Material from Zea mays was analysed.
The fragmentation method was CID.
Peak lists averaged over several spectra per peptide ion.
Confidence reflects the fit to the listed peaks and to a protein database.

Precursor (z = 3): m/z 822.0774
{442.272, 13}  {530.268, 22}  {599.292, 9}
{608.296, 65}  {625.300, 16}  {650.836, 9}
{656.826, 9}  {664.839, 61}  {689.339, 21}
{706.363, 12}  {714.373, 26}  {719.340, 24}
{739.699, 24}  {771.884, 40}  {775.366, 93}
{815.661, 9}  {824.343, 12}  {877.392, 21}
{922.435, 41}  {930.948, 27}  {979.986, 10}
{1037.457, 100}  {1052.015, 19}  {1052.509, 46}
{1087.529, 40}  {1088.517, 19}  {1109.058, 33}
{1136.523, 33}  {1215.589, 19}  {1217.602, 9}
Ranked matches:
  SLPHPSEEPIQLVDFGEM[Oxidation]GPIR	90%
Monoisotopic mass: 2463.2104 Da
Identified fragments: 442.27 = y4, 775.37 = y7, 922.44 = y8, 1037.46 = y9, 1136.52 = y10, 689.34 = y12^2, 877.39 = b8, 1087.53 = b10, 1215.59 = b11, 608.30 = b11^2, 664.84 = b12^2, 714.37 = b13^2, 771.88 = b14^2, 599.29 = b11-H2O^2, 1088.52 = b10 M+1